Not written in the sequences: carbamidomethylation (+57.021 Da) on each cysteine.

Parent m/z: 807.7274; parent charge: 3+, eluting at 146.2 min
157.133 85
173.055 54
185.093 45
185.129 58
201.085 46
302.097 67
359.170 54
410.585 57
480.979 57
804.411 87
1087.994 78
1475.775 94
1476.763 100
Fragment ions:
  804.411 y7
  1475.775 y14
  173.055 b2 +GD
  302.097 b3 +E
Sequence: GDEAEVTMIPSTTATLDLETAQK
Probability: 60%

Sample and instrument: The material is from Pseudomonas aeruginosa PAO1. Proteolysis was carried out with trypsin. MS used: Q Exactive.